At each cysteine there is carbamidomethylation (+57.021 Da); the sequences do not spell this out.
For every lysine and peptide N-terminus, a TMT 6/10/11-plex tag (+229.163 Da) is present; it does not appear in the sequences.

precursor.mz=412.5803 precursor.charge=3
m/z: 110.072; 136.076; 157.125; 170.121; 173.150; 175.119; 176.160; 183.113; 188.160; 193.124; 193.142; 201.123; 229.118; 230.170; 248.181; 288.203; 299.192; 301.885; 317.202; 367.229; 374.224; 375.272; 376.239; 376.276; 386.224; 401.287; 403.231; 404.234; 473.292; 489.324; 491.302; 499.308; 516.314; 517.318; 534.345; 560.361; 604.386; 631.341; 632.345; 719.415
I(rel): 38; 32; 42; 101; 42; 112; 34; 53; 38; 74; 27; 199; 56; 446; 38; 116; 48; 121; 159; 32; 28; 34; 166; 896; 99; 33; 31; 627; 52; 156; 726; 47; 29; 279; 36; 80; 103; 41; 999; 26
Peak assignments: y1 = 376.276; y2 = 491.302; y3 = 604.386; y4 = 719.415; b1 = 317.202; b2 = 404.234; b3 = 517.318; b4 = 632.345; y2-H2O = 473.292; b2-H2O = 386.224; b3-H2O = 499.308; a2 = 376.239; a3 = 489.324; SL-H2O internal = 183.113; SL internal = 201.123; LD internal = 229.118; tag ion = 230.170
Ranked matches:
1) SSLDLDK - high
Modifications: only the fixed ones
Formula: C48[13C]8H96N10[15N]2O18
Calculated monoisotopic mass: 1234.7175 Da
Matched intensity: 81%
Backbone bonds with an ion: 6 of 6
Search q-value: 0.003
Observed mass: 1234.719 Da
Residues the ladder does not order: none

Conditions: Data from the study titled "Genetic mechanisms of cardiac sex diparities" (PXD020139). Species: Mus musculus. The protease here was trypsin. Fragmentation: HCD; instrument: Q Exactive HF.